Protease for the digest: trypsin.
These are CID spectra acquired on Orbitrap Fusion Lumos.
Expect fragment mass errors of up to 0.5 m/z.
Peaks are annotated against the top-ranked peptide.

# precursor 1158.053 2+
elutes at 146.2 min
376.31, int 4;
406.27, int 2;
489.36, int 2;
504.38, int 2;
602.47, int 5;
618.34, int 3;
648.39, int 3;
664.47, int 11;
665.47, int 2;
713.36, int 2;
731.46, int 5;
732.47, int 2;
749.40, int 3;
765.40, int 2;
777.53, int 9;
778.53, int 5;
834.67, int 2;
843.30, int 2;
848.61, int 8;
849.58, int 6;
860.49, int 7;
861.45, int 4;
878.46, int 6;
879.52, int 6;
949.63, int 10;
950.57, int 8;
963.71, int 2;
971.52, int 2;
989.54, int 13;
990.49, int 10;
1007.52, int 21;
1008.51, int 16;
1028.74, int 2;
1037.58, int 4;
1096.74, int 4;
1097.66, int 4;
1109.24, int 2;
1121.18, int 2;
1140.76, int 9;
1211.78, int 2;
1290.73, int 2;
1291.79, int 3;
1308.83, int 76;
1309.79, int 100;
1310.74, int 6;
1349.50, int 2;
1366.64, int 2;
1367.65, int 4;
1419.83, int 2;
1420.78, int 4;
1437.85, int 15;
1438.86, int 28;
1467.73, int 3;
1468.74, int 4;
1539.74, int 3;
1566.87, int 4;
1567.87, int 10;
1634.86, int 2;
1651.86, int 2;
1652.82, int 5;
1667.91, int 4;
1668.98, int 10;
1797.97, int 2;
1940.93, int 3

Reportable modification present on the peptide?
Yes, specifically carbamidomethylation on C15 and a TMT 6/10/11-plex tag on K17.

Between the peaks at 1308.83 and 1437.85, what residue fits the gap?
The distance between the peaks is 129.02, which fits the residue mass of glutamate (E), 129.04.

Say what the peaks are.
y1: 376.31
y2: 504.38
y3: 664.47
y4: 777.53
y5: 848.61
y6: 949.63
y7: 1096.74
y8: 1211.78
y9: 1308.83
y10: 1437.85
y11: 1566.87
y12: 1667.91
y14^2: 963.71
b5: 648.39
b6: 749.40
b7: 878.46
b8: 1007.52
b11: 1366.64
b12: 1467.73
b14: 1651.86
y9-H2O: 1290.73
y9-NH3: 1291.79
y10-H2O: 1419.83
y10-NH3: 1420.78
b6-H2O: 731.46
b7-H2O: 860.49
b8-H2O: 989.54
y3 M+1: 665.47
b6-H2O M+1: 732.47
y4 M+1: 778.53
b8-H2O M+1: 990.49
b8 M+1: 1008.51

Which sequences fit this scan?
LEFEETEEPDFTALC(+57.02)QK(+229.16)
Conf.: 0.99

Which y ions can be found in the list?
y1, y2, y3, y4, y5, y6, y7, y8, y9, y10, y11, y12 and y14.

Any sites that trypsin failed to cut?
Zero.

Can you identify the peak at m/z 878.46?
m/z 878.46 is identified as b7, representing the first 7 residues (LEFEETE), charge 1+.